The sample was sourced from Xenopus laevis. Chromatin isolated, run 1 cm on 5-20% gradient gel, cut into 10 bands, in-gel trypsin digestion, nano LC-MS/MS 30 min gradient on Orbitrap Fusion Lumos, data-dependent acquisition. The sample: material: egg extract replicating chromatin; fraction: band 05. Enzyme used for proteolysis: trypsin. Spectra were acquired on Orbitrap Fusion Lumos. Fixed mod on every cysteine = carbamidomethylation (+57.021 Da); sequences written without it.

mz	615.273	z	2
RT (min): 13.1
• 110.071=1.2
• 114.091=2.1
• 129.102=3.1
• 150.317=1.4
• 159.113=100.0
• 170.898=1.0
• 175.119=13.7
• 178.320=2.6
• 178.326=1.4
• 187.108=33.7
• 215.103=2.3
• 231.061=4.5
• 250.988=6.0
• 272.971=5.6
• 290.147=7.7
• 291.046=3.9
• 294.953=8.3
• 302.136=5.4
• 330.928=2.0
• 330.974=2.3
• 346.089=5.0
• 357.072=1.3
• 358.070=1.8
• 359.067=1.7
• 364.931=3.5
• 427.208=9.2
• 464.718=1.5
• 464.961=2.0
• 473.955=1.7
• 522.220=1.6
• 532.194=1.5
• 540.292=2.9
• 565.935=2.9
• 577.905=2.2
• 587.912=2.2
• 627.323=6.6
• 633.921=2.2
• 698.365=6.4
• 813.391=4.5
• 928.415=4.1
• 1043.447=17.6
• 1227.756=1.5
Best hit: SVDDDASIHDR [0.99]
Modified residues: none | Chemical formula: C48H76N16O22 | Matched intensity: 79% | Order not fixed by the main ion series: S1-V2
Fragment matches: 110.071 Imm-H; 159.113 a2; 175.119 y1; 187.108 b2; 215.103 int. VD; 231.061 int. DD; 290.147 y2; 302.136 b3; 346.089 int. DDD; 427.208 y3; 464.718 y8(2+); 522.220 y9(2+); 532.194 b5; 540.292 y4; 627.323 y5; 698.365 y6; 813.391 y7; 928.415 y8; 1043.447 y9